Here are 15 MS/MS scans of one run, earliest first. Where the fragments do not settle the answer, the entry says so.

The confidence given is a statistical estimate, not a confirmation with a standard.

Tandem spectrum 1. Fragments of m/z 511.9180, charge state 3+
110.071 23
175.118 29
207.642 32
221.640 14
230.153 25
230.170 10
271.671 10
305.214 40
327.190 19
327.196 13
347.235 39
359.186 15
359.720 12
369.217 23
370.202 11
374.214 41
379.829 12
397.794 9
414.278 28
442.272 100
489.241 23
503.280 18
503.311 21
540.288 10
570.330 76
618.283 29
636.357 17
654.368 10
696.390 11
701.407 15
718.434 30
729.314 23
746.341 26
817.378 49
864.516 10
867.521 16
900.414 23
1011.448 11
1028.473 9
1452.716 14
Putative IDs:
1) [TMTpro]-HQM[Oxidation]AQEDAQR, 99%
Molecular formula: C55[13C]7H101N19[15N]2O22S | Theoretical neutral mass: 1532.7326 Da | Share of listed intensity explained: 58%
What each peak is:
m/z 110.07: imm(H)
m/z 175.12: y1+
m/z 221.64: b1++
m/z 305.21: cleaved tag
m/z 359.19: b3++
m/z 374.21: y3+
m/z 414.28: a1+
m/z 442.27: b1+
m/z 489.24: y4+
m/z 570.33: b2+
m/z 618.28: y5+
m/z 729.31: y6-NH3+
m/z 746.34: y6+
m/z 817.38: y7+
m/z 900.41: y8-CH4SO+
m/z 1028.47: b6-NH3+

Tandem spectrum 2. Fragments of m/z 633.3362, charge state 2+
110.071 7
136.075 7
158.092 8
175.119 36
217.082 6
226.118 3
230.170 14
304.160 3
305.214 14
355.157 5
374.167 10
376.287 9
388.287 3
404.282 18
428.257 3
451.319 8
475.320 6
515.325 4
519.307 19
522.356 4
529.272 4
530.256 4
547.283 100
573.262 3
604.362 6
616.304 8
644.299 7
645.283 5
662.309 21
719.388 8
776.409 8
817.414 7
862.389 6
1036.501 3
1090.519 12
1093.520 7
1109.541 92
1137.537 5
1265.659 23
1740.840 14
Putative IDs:
1) [TMTpro]-VAEN[Deamidated]GVSER, 99%
Molecular formula: C46[13C]7H89N13[15N]2O20 | Theoretical neutral mass: 1264.6584 Da | Share of listed intensity explained: 57%
What each peak is:
m/z 158.09: y1-NH3+
m/z 175.12: y1+
m/z 217.08: int(SE)
m/z 304.16: y2+
m/z 305.21: cleaved tag
m/z 374.17: y3-NH3+
m/z 376.29: a1+
m/z 404.28: b1+
m/z 475.32: b2+
m/z 529.27: y5-H2O+
m/z 530.26: y5-NH3+
m/z 547.28: y5+
m/z 604.36: b3+
m/z 644.30: y6-H2O+
m/z 645.28: y6-NH3+
m/z 662.31: y6+
m/z 719.39: b4+
m/z 776.41: b5+
m/z 862.39: y8+
m/z 1265.66: p+

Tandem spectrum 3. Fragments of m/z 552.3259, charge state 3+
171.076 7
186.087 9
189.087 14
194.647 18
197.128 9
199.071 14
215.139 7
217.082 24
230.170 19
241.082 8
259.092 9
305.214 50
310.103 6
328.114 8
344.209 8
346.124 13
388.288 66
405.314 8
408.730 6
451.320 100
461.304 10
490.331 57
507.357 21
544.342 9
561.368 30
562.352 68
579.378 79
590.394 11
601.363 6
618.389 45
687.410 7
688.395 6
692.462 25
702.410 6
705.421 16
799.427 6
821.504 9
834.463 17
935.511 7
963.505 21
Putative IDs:
1) K[TMTpro]GQSEEIQK[TMTpro], 95%
Molecular formula: C59[13C]14H125N15[15N]4O23 | Theoretical neutral mass: 1653.9547 Da | Share of listed intensity explained: 79%
What each peak is:
m/z 186.09: int(GQ)
m/z 189.09: int(SE-CO)
m/z 199.07: int(SE-H2O)
m/z 217.08: int(SE)
m/z 241.08: int(EE-H2O)
m/z 259.09: int(EE)
m/z 305.21: cleaved tag
m/z 328.11: int(SEE-H2O)
m/z 344.21: b4-H2O++
m/z 346.12: int(SEE)
m/z 405.31: a1+
m/z 408.73: b5-H2O++
m/z 451.32: y1+
m/z 490.33: b2+
m/z 561.37: y2-H2O+
m/z 562.35: y2-NH3+
m/z 579.38: y2+
m/z 590.39: a3+
m/z 601.36: b3-NH3+
m/z 618.39: b3+
m/z 687.41: b4-H2O+
m/z 688.40: b4-NH3+
m/z 692.46: y3+
m/z 705.42: b4+
m/z 821.50: y4+
m/z 834.46: b5+
m/z 935.51: a6+
m/z 963.51: b6+

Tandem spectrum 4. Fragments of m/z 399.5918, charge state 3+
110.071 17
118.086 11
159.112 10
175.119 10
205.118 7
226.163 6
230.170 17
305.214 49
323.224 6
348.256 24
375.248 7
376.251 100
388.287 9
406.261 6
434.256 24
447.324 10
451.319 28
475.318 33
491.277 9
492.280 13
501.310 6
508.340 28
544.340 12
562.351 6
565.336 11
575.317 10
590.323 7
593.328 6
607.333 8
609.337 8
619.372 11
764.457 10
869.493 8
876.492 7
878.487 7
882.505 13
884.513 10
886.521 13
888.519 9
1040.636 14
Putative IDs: no peptide assigned

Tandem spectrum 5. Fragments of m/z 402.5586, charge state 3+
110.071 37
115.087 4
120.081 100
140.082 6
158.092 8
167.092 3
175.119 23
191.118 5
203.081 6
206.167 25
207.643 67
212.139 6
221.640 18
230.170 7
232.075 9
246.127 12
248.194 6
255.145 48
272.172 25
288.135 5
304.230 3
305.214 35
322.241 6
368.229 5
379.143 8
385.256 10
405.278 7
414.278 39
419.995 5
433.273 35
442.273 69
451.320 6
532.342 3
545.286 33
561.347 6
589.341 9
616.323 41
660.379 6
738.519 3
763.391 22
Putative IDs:
1) [TMTpro]-HFAC[Carbamidomethyl]LPR as its M+1 isotope, 99%
Molecular formula: C48[13C]7H86N14[15N]2O12S | Theoretical neutral mass: 1203.6507 Da | Share of listed intensity explained: 71%
What each peak is:
m/z 110.07: imm(H)
m/z 120.08: imm(F)
m/z 158.09: y1-NH3+
m/z 175.12: y1+
m/z 221.64: b1++
m/z 232.08: int(AC[Carbamidomethyl])
m/z 255.15: y2-NH3+
m/z 272.17: y2+
m/z 305.21: cleaved tag
m/z 368.23: y3-NH3+
m/z 379.14: int(FAC[Carbamidomethyl])
m/z 385.26: y3+
m/z 414.28: a1+
m/z 442.27: b1+
m/z 545.29: y4+
m/z 561.35: a2+
m/z 589.34: b2+
m/z 616.32: y5+
m/z 660.38: b3+
m/z 763.39: y6+

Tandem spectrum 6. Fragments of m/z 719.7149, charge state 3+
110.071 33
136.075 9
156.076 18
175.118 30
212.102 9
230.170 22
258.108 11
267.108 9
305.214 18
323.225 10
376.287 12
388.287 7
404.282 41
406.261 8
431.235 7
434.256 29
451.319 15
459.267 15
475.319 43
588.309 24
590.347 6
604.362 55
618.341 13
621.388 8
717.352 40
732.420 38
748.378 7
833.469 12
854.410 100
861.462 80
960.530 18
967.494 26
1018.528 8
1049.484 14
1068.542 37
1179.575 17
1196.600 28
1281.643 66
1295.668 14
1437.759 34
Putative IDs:
1) [TMTpro]-VAEQEVQTIHEENVAR as its M+1 isotope, 99%
Molecular formula: C85[13C]7H151N25[15N]2O32 | Theoretical neutral mass: 2155.1194 Da | Share of listed intensity explained: 71%
What each peak is:
m/z 110.07: imm(H)
m/z 175.12: y1+
m/z 258.11: int(EQ)
m/z 267.11: int(HE)
m/z 305.21: cleaved tag
m/z 376.29: a1+
m/z 404.28: b1+
m/z 459.27: y4+
m/z 475.32: b2+
m/z 588.31: y5+
m/z 604.36: b3+
m/z 717.35: y6+
m/z 732.42: b4+
m/z 833.47: a5+
m/z 854.41: y7+
m/z 861.46: b5+
m/z 960.53: b6+
m/z 967.49: y8+
m/z 1068.54: y9+
m/z 1179.58: y10-NH3+
m/z 1196.60: y10+
m/z 1295.67: y11+

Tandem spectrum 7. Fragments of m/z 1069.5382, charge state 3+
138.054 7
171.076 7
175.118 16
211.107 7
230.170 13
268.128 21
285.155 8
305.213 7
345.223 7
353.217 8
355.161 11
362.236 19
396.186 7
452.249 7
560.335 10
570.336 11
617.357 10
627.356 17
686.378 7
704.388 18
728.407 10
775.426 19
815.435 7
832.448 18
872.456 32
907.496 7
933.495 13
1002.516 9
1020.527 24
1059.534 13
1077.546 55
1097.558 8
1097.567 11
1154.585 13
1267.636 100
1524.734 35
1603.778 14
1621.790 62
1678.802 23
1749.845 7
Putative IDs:
1) [TMTpro]-GPTGSAGTSGPP[Oxidation]GLAGPP[Oxidation]GSP[Oxidation]GPQGSTGPQGIR, 70%
What each peak is:
m/z 171.08: int(P[Oxidation]G)
m/z 175.12: y1+
m/z 211.11: int(PP[Oxidation])
m/z 268.13: int(GPP[Oxidation])
m/z 305.21: cleaved tag
m/z 345.22: y3+
m/z 355.16: int(SGPP[Oxidation])
m/z 362.24: b1+
m/z 396.19: int(P[Oxidation]GPQ)
m/z 452.25: int(PP[Oxidation]GLA)
m/z 560.34: b3+
m/z 570.34: y5+
m/z 617.36: b4+
m/z 627.36: y6+
m/z 686.38: b5-H2O+
m/z 704.39: b5+
m/z 728.41: y7+
m/z 775.43: b6+
m/z 815.44: y8+
m/z 832.45: b7+
m/z 872.46: y9+
m/z 933.50: b8+
m/z 1002.52: b9-H2O+
m/z 1020.53: b9+
m/z 1059.53: b10-H2O+
m/z 1077.55: b10+
m/z 1097.57: y11+
m/z 1154.59: y12+
m/z 1267.64: y13+
m/z 1524.73: y16+
m/z 1603.78: y17-H2O+
m/z 1621.79: y17+
m/z 1678.80: y18+
m/z 1749.85: y19+

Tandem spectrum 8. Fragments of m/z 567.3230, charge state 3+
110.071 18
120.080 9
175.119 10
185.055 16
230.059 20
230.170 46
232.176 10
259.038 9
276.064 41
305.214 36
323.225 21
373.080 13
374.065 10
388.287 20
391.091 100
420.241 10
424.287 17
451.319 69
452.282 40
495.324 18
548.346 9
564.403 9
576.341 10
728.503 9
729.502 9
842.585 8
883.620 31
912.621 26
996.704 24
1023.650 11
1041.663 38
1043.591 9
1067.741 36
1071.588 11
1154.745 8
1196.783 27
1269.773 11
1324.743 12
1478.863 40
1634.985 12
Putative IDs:
1) C[Carbamidomethyl]DDLEALK[TMTpro]K[TMTpro], 99%
Molecular formula: C61[13C]14H128N14[15N]4O23S | Theoretical neutral mass: 1698.9472 Da | Share of listed intensity explained: 43%
What each peak is:
m/z 276.06: b2+
m/z 305.21: cleaved tag
m/z 373.08: b3-H2O+
m/z 391.09: b3+
m/z 451.32: y1+
m/z 883.62: y2+
m/z 996.70: y3+
m/z 1067.74: y4+
m/z 1196.78: y5+

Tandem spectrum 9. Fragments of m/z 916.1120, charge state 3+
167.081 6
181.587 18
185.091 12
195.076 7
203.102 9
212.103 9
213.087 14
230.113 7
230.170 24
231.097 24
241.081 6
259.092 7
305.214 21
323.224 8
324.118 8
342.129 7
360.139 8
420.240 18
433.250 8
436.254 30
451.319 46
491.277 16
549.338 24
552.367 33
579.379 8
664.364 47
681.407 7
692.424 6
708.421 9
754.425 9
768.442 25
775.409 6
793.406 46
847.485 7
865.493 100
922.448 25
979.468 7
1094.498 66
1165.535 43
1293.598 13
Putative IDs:
1) [TMTpro]-MLDEEGDAQTEETQPSETK[TMTpro], 99%
Molecular formula: C101[13C]14H186N24[15N]4O46S | Theoretical neutral mass: 2745.3148 Da | Share of listed intensity explained: 83%
What each peak is:
m/z 167.08: int(PS-H2O)
m/z 185.09: int(PS)
m/z 203.10: int(TE-CO)
m/z 212.10: int(QT-H2O)
m/z 213.09: int(TE-H2O)
m/z 230.11: int(QT)
m/z 231.10: int(TE)
m/z 241.08: int(EE-H2O)
m/z 259.09: int(EE)
m/z 305.21: cleaved tag
m/z 342.13: int(TEE-H2O)
m/z 360.14: int(TEE)
m/z 433.25: y5++
m/z 436.25: b1+
m/z 451.32: y1+
m/z 549.34: b2+
m/z 552.37: y2+
m/z 664.36: b3+
m/z 681.41: y3+
m/z 768.44: y4+
m/z 793.41: b4+
m/z 847.49: y5-H2O+
m/z 865.49: y5+
m/z 922.45: b5+
m/z 979.47: b6+
m/z 1094.50: b7+
m/z 1165.54: b8+
m/z 1293.60: b9+

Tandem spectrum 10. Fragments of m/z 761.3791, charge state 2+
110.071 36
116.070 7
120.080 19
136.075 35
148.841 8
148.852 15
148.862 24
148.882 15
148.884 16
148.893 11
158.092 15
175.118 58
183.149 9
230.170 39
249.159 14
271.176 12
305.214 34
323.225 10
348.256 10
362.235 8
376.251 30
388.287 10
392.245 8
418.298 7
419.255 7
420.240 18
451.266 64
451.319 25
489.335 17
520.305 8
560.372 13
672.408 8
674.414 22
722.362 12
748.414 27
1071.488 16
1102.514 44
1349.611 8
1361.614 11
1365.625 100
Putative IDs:
1) [TMTpro]-DTSNFSDYIR, 65%
What each peak is:
m/z 120.08: imm(F)
m/z 136.08: imm(Y)
m/z 158.09: y1-NH3+
m/z 175.12: y1+
m/z 271.18: y2-NH3+
m/z 305.21: cleaved tag
m/z 392.25: a1+
m/z 420.24: b1+
m/z 451.27: y3+
m/z 722.36: b4+
m/z 1071.49: b7+
m/z 1102.51: y9+

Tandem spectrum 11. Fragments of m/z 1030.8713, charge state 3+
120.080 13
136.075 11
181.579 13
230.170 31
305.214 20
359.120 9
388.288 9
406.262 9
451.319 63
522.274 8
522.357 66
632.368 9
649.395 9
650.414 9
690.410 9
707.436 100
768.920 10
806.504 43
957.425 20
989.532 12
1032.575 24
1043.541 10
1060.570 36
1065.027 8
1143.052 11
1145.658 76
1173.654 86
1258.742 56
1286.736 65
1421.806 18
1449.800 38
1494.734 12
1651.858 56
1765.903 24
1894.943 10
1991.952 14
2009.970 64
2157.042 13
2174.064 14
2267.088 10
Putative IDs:
1) [TMTpro]-TSRPENAIIYSN[Deamidated]NEDFQVGQAK[TMTpro], 80%
2) [TMTpro]-TSRPENAIIYSNN[Deamidated]EDFQVGQAK[TMTpro], 20%
The site of the modification is ambiguous.
What each peak is under the best match:
m/z 120.08: imm(F)
m/z 136.08: imm(Y)
m/z 305.21: cleaved tag
m/z 359.12: int(N[Deamidated]NE)
m/z 406.26: b1+
m/z 451.32: y1+
m/z 522.27: b7-NH3++
m/z 522.36: y2+
m/z 632.37: b3-NH3+
m/z 649.40: b3+
m/z 650.41: y3+
m/z 690.41: y4-NH3+
m/z 707.44: y4+
m/z 768.92: b11++
m/z 806.50: y5+
m/z 989.53: b6+
m/z 1032.58: a7+
m/z 1043.54: b7-NH3+
m/z 1060.57: b7+
m/z 1143.05: b17++
m/z 1145.66: a8+
m/z 1173.65: b8+
m/z 1258.74: a9+
m/z 1286.74: b9+
m/z 1421.81: a10+
m/z 1449.80: b10+
m/z 1651.86: b12+
m/z 1765.90: b13+
m/z 1894.94: b14+
m/z 1991.95: b15-H2O+
m/z 2009.97: b15+
m/z 2157.04: b16+
m/z 2267.09: b17-H2O+

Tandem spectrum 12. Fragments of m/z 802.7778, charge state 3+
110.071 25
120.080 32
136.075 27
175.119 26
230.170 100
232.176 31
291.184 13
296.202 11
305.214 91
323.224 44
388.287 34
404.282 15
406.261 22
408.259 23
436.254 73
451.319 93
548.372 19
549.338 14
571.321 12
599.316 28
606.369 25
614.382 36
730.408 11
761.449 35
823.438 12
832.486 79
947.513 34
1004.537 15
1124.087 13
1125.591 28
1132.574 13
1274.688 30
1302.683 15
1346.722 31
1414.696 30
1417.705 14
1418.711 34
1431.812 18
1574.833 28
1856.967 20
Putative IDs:
1) [TMTpro]-MYK[TMTpro]EEGLN[Deamidated]AFYK[TMTpro], 99%
Molecular formula: C93[13C]21H175N17[15N]6O30S | Theoretical neutral mass: 2405.3123 Da | Share of listed intensity explained: 51%
What each peak is:
m/z 120.08: imm(F)
m/z 136.08: imm(Y)
m/z 305.21: cleaved tag
m/z 408.26: a1+
m/z 436.25: b1+
m/z 451.32: y1+
m/z 571.32: a2+
m/z 599.32: b2+
m/z 614.38: y2+
m/z 730.41: b7++
m/z 761.45: y3+
m/z 823.44: b9++
m/z 832.49: y4+
m/z 947.51: y5+
m/z 1346.72: b6+
m/z 1574.83: b8+

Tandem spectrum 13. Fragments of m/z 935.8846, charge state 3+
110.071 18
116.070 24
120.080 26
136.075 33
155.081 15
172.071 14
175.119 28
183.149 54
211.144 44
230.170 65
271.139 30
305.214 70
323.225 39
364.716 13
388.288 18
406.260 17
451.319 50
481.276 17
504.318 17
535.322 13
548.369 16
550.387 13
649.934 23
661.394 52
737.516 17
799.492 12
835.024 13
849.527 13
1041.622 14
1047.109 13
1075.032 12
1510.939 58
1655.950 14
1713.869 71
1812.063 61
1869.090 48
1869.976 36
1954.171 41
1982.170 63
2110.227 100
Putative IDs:
1) [TMTpro]-K[TMTpro]EK[TMTpro]PDSVDGLQPLVNGVP as its M+1 isotope, 98%
Molecular formula: C107[13C]21H213N25[15N]6O37 | Theoretical neutral mass: 2803.6265 Da | Share of listed intensity explained: 46%
What each peak is:
m/z 116.07: y1+
m/z 271.14: int(VNG)
m/z 305.21: cleaved tag
m/z 481.28: int(PLVNG)
m/z 649.93: b3++
m/z 737.52: b1+
m/z 799.49: b6++
m/z 849.53: b2-NH3+
m/z 1047.11: b11-NH3++
m/z 1510.94: b5+
m/z 1812.06: b8+
m/z 1869.09: b9+
m/z 1954.17: a10+
m/z 1982.17: b10+
m/z 2110.23: b11+

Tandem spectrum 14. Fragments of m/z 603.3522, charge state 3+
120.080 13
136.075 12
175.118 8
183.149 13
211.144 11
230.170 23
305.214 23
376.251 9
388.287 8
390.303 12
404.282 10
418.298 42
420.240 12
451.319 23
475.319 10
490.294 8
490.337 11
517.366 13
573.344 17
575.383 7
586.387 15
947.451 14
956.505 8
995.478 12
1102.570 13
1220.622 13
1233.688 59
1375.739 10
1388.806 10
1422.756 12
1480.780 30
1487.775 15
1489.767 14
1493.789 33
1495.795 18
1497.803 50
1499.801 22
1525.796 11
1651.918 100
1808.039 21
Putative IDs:
1) [TMTpro]-DGVYILDLAAK[TMTpro] with a sodium ion in place of a proton (+21.982 Da); the site is not settled, 30%
What each peak is:
m/z 136.08: imm(Y)
m/z 305.21: cleaved tag
m/z 420.24: b1+
m/z 451.32: y1+
m/z 575.38: y3-H2O+
m/z 1102.57: b7+
m/z 1388.81: y10+
m/z 1808.04: p+

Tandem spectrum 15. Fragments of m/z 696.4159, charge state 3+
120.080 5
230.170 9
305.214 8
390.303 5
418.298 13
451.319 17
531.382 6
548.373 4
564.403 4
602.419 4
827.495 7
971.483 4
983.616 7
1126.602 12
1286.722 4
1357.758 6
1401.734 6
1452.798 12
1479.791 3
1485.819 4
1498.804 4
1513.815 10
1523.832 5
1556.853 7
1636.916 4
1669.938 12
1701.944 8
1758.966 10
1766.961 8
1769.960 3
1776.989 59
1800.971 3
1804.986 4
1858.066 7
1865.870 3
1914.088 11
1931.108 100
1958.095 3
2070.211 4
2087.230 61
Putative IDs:
1) [TMTpro]-ILAQATSDLVNAIK[TMTpro] + a sodium ion in place of a proton (+21.982 Da) (site open), 90%
What each peak is:
m/z 305.21: cleaved tag
m/z 390.30: a1+
m/z 418.30: b1+
m/z 451.32: y1+
m/z 531.38: b2+
m/z 564.40: y2+
m/z 602.42: b3+
m/z 1126.60: b8+
m/z 1286.72: y9+
m/z 1357.76: y10+
m/z 1452.80: b11+
m/z 1485.82: y11+
m/z 1523.83: b12+
m/z 1556.85: y12+
m/z 1636.92: b13+
m/z 1669.94: y13+
m/z 2087.23: p+

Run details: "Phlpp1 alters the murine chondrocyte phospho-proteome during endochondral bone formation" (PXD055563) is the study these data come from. Source species: Mus musculus. Experimental condition: material: chondrocytes; extract: total protein (unenriched); fraction: 09. The enzyme used for digestion was trypsin. The data come from Orbitrap Fusion Lumos.